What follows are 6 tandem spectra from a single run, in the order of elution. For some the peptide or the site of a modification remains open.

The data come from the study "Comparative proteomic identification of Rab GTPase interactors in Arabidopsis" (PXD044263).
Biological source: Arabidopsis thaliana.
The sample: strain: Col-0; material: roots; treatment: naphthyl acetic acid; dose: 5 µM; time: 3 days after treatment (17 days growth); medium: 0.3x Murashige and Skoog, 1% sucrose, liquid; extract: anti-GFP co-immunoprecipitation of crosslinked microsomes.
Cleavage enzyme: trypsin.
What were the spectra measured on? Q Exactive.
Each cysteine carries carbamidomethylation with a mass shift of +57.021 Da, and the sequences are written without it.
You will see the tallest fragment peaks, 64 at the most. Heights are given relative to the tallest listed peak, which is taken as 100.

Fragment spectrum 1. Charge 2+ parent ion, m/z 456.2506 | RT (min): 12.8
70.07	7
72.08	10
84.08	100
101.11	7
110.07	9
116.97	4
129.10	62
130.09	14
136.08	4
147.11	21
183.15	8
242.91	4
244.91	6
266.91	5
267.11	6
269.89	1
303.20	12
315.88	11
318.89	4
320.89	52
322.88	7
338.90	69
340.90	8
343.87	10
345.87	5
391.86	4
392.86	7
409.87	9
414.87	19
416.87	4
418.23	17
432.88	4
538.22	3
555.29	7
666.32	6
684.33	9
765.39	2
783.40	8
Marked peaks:
mz,ion
72.08,immonium V
84.08,immonium K-17
101.11,a1
110.07,immonium H
129.10,y1-18
130.09,y1-17
147.11,y1
303.20,y3
418.23,y4
555.29,y5
666.32,b6
684.33,y6
765.39,b7
783.40,y7
What it could be: {"KVEHN[+0.9840]GVK": "99%"}
Elemental formula: C39H66N12O13 | Precursor error: -0.6 ppm | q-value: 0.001

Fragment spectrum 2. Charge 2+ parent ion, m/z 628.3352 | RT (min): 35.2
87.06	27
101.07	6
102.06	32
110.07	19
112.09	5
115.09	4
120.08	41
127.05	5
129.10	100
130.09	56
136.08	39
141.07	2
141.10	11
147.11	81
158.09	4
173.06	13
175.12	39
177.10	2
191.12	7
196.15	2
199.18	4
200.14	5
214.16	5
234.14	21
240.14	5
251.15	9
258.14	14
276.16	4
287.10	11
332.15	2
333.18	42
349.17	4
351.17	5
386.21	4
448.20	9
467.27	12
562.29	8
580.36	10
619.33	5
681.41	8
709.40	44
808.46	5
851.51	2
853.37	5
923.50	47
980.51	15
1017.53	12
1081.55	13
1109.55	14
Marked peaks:
mz,ion
101.07,immonium Q
102.06,immonium E
112.09,immonium R-17
129.10,y1-18
130.09,y1-17
147.11,y1
173.06,internal DG
258.14,y2-18
276.16,y2
333.18,y3
351.17,b3-17
448.20,y4
467.27,b4
580.36,b5
619.33,precursor-18(2+)
681.41,a6
709.40,b6
808.46,b7
923.50,b8
980.51,b9
1109.55,b10
What it could be: {"[+26.0157]-RGQVLEVDGEK": "40%"}

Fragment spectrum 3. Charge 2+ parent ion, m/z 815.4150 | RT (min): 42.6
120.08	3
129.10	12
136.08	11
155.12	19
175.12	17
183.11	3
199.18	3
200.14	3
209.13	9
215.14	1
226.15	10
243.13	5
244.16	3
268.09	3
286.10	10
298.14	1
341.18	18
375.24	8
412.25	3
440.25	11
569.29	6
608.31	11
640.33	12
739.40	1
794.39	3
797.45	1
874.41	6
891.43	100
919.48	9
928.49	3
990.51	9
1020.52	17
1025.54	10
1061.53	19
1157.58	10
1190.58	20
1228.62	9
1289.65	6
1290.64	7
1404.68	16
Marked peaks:
mz,ion
120.08,immonium F
175.12,y1
209.13,b2-17
226.15,b2
341.18,b3
412.25,a4
440.25,b4
569.29,b5
608.31,y5
640.33,b6
739.40,b7
794.39,y7
874.41,y8-17
891.43,y8
990.51,y9
1061.53,y10
1190.58,y11
1289.65,y12
1404.68,y13
What it could be: {"[+26.0157]-AKDVEAVPGEGFQTR": "85%"}
Precursor error: -0.2 ppm | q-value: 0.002

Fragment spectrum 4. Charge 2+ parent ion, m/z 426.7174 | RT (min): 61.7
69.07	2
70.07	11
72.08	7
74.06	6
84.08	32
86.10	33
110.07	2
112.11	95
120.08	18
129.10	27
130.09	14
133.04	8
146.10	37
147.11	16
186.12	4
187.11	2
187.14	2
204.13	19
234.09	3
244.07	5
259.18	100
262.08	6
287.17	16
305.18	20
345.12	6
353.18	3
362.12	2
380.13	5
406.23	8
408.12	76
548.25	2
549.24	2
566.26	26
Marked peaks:
mz,ion
74.06,immonium T
84.08,immonium K-17
86.10,immonium L/I
120.08,immonium F
129.10,y1-18
130.09,y1-17
133.04,immonium C(cam)
146.10,a1
147.11,y1
186.12,y2-18
187.11,y2-17
204.13,y2
234.09,internal CT-28
244.07,internal CT-18
259.18,a2
262.08,internal CT
287.17,b2
305.18,y3
406.23,y4
548.25,b4
566.26,y5
What it could be: {"[+26.0157]-FICTTGK": "85%"}
Precursor error: -1.0 ppm | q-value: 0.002 | Source protein: Green fluorescent protein (GFP, P42212)

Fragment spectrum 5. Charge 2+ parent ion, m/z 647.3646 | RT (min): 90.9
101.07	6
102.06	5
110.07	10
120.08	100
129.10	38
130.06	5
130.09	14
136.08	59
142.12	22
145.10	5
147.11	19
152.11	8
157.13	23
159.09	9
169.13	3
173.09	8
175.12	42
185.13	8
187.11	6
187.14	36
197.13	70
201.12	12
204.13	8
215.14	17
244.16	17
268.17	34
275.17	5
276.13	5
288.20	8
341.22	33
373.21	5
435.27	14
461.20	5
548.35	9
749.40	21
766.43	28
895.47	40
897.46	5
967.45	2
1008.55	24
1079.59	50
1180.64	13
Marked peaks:
mz,ion
102.06,immonium E
120.08,immonium F
145.10,internal TA-28
157.13,internal AL-28
159.09,immonium W
173.09,internal TA
175.12,y1
185.13,internal AL
187.14,a2
197.13,b2-18
215.14,b2
268.17,b3-18
288.20,y2
435.27,y3
461.20,internal LEW[+31.9898]
548.35,y4
749.40,y5-17
766.43,y5
895.47,y6
1008.55,y7
1079.59,y8
1180.64,y9
What it could be: {"LTALEW[+31.9898]LFLR": "90%"}
Elemental formula: C62H96N14O16 | Precursor error: +1.4 ppm | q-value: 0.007

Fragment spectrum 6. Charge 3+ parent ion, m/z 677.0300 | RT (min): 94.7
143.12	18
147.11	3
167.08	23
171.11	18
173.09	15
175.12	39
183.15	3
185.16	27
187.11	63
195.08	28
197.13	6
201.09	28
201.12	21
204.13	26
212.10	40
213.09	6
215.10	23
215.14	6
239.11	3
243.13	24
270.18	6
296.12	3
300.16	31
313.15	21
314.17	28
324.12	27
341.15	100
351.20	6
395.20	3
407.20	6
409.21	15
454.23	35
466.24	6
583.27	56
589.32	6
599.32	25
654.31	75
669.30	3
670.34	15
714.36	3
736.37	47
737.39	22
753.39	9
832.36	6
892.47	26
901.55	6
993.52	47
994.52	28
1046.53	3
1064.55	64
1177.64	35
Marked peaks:
mz,ion
143.12,internal AV-28
147.11,y1
171.11,internal AV
173.09,internal AT
187.11,y2-17
195.08,b2-17
201.09,internal EA
204.13,y2
212.10,b2
215.14,internal EI-28
239.11,internal HT
243.13,internal EI
270.18,internal AVV
300.16,internal GEI
313.15,a3
314.17,internal IEA
324.12,b3-17
341.15,b3
351.20,y3
395.20,internal TGVH
454.23,b4
583.27,b5
589.32,y11(2+)
599.32,y5
654.31,b6
736.37,y6
753.39,b7
892.47,y8
993.52,y9
1064.55,y10
1177.64,y11
What it could be: {"[+26.0157]-QGEIEAVVIATGVHTFFGK": "85%"}
Precursor error: +0.1 ppm | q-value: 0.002